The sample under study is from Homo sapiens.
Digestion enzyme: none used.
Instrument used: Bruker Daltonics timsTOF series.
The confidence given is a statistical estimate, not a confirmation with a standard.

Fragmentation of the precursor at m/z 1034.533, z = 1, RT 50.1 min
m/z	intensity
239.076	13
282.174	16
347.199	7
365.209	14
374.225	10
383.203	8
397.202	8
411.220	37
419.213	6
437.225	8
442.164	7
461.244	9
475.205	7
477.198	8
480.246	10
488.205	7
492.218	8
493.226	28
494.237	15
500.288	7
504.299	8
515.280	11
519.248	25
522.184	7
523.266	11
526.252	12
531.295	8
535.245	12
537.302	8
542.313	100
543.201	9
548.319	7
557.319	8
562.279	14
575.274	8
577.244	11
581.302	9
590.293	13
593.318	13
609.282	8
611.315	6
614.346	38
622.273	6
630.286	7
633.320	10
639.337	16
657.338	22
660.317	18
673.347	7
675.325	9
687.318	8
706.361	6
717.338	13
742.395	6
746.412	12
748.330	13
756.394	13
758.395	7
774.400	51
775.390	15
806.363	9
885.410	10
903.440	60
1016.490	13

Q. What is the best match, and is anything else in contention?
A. TYLDPALEL (0.99)

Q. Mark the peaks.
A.
ion	m/z
internal PAL	282.17
y3	374.23
internal LDPA	397.20
internal PALE	411.22
b4	493.23
b4+i	494.24
y5	542.31
y6-H2O	639.34
y6	657.34
a7	746.41
b7-H2O	756.39
b7	774.40
b7+i	775.39
b8	903.44

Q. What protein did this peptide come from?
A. V-type proton ATPase subunit S1 (ATP6AP1, Q15904), residues 76 to 84.